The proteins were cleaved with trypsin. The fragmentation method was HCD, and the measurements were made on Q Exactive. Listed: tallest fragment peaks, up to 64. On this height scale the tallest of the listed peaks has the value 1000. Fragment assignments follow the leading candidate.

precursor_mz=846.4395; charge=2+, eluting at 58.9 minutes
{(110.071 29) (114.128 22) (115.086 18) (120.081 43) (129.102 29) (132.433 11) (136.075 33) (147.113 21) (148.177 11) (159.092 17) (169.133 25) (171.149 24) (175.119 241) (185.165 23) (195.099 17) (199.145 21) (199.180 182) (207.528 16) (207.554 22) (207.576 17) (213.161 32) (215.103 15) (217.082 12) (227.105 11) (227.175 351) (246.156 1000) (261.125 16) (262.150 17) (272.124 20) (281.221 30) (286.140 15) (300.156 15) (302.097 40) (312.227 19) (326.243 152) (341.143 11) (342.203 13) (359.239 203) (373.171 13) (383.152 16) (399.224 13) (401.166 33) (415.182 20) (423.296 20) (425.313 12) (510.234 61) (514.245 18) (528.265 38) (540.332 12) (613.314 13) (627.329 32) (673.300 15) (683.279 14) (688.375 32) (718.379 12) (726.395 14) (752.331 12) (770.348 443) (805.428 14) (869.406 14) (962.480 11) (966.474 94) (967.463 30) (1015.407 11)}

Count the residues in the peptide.
15 residues in total.

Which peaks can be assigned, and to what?
* 175.119 = y1 +R
* 246.156 = y2 +A
* 359.239 = y3 +L
* 510.234 = y4 +C(triox)
* 673.300 = y5 +Y
* 770.348 = y6 +P
* 966.474 = y8 +PV
* 227.175 = b2 +IL
* 326.243 = b3 +V
* 425.313 = b4 +V
* 540.332 = b5 +D
* 726.395 = b7 +GE
* 199.180 = a2
* 171.149 = int(VV-CO)
* 185.165 = int(LV-CO)
* 199.145 = int(VV)
* 213.161 = int(LV)
* 215.103 = int(VD)
* 261.125 = int(PY)
* 272.124 = int(VDG)
* 302.097 = int(DGE)
* 312.227 = int(LVV)
* 401.166 = int(VDGE)
* 136.075 = Y immonium

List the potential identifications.
  ILVVDGEPVPYC(triox)LAR [probable, 90%]

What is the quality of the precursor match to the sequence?
The m/z should be 846.4373 in theory, so the error is +2.6 ppm.

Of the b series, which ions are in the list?
b2, b3, b4, b5 and b7.